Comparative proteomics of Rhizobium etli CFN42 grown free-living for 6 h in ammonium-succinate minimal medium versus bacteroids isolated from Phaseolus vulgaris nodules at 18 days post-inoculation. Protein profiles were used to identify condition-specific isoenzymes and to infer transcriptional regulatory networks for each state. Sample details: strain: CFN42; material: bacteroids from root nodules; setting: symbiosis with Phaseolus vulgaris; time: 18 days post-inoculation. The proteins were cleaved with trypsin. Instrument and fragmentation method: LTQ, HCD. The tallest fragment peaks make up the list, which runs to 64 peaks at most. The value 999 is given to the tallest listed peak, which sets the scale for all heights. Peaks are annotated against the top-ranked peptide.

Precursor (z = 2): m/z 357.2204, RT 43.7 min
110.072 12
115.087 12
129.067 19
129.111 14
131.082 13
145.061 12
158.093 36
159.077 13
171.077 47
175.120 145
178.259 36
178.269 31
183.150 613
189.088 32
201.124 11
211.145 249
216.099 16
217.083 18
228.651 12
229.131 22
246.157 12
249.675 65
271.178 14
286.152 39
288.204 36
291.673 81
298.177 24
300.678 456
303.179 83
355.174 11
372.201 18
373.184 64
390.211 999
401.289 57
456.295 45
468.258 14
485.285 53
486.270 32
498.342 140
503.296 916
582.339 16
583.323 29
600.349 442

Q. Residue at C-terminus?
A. R, that is, arginine.

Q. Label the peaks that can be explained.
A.
* 175.120 = y1
* 246.157 = y2
* 303.179 = y3
* 390.211 = y4
* 503.296 = y5
* 600.349 = y6
* 300.678 = y6^2
* 211.145 = b2
* 158.093 = y1-NH3
* 229.131 = y2-NH3
* 286.152 = y3-NH3
* 372.201 = y4-H2O
* 373.184 = y4-NH3
* 485.285 = y5-H2O
* 486.270 = y5-NH3
* 582.339 = y6-H2O
* 583.323 = y6-NH3
* 291.673 = y6-H2O^2
* 183.150 = a2
* 129.067 = int GA
* 145.061 = int SG
* 201.124 = int LS
* 216.099 = int SGA
* 298.177 = int PLS

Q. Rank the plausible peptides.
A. LPLSGAR
Match confidence: 99%
Also possible: nothing close

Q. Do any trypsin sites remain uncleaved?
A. Zero.